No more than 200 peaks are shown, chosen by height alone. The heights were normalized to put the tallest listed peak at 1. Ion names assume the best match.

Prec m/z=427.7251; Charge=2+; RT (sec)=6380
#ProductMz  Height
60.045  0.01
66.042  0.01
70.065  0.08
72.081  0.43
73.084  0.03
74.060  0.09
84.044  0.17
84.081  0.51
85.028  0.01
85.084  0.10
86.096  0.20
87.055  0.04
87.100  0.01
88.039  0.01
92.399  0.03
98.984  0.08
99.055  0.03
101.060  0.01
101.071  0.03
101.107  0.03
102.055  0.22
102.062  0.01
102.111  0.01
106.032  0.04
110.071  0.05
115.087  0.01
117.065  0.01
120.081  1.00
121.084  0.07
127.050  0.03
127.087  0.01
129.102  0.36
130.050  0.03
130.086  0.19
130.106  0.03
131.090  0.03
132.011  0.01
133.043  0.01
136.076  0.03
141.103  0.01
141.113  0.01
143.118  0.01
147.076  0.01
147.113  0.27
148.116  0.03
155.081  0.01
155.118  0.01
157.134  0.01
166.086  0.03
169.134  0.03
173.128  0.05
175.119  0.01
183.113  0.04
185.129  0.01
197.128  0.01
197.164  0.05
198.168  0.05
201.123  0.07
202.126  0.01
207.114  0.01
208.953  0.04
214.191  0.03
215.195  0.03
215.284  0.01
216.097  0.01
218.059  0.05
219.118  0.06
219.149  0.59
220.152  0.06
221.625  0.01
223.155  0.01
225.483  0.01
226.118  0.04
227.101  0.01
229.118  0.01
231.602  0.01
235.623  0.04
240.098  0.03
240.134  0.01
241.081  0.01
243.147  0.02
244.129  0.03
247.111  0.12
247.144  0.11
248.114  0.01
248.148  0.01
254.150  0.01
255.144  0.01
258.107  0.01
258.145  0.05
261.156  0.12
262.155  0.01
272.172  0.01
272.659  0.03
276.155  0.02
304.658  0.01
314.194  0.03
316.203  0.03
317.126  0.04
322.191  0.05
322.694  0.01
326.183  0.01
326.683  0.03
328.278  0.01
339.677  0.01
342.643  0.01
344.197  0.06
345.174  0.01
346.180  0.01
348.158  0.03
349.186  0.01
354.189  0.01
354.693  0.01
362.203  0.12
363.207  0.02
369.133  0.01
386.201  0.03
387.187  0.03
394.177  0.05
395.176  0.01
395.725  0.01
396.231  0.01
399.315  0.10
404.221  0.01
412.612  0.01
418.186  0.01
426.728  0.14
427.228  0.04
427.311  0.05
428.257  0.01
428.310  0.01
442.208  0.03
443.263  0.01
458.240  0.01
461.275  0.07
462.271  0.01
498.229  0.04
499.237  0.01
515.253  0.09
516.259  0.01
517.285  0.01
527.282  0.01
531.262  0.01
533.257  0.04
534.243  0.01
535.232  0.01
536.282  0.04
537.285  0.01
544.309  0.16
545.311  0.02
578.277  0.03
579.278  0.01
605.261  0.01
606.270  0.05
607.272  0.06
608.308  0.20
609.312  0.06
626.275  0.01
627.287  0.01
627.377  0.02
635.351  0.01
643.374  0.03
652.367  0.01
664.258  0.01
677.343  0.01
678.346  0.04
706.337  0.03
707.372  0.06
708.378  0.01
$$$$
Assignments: 120.081 is immonium F, 219.149 is a2, 84.081 is immonium K-NH3, 72.081 is immonium V, 129.102 is y1-H2O, 147.113 is y1, 608.308 is y5, 130.086 is y1-NH3, 544.309 is y5-CH4SO, 261.156 is y2, 362.203 is y3, 247.111 is internal-VM[+15.9949], 247.144 is b2, 85.084 is immonium K-NH3 iso1, 74.060 is immonium T, 201.123 is internal-VT, 121.084 is immonium F iso1, 461.275 is y4, 220.152 is a2 iso1, 344.197 is y3-H2O, 609.312 is y5 iso1, 219.118 is internal-VM[+15.9949]-CO, 707.372 is y6, 322.191 is y6-CH4SO++, 173.128 is internal-VT-CO, 394.177 is b3, 87.055 is immonium N, 183.113 is internal-VT-H2O, 131.090 is y1-NH3 iso1, 73.084 is immonium V iso1, 244.129 is y2-NH3, 272.659 is y5-CH4SO++, 148.116 is y1 iso1, 130.106 is y1-H2O iso1, 101.107 is immonium K, 348.158 is internal-M[+15.9949]VT, 643.374 is y6-CH4SO, 545.311 is y5-CH4SO iso1, 363.207 is y3 iso1, 243.147 is y2-H2O, 248.148 is b2 iso1, 322.694 is y6-CH4SO++ iso1, 346.180 is internal-VM[+15.9949]V, 216.097 is internal-TN, 395.725 is parent-CH4SO++, 354.189 is y6++, 708.378 is y6 iso1, 345.174 is y3-NH3, 354.693 is y6++ iso1, 443.263 is y4-H2O, 248.114 is internal-VM[+15.9949] iso1, 304.658 is y5++, 202.126 is internal-VT iso1, 102.111 is immonium K iso1
Best hit: FVM[+15.9949]VTNK
Estimated confidence: almost certain
Modified residues: oxidation on M3
Formula: C38H63N9O11S
Explained intensity: 64%
Cleavages seen: 6 of 6
Neutral mass: 853.436 Da
Residues the ladder does not order: none

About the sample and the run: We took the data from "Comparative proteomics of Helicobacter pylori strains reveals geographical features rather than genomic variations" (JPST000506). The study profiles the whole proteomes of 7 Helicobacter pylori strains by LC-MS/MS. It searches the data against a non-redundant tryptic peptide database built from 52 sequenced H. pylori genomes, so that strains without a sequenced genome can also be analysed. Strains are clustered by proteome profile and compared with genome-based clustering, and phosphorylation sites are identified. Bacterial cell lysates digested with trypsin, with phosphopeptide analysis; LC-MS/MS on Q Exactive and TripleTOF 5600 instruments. Enzymatic digestion was performed using trypsin.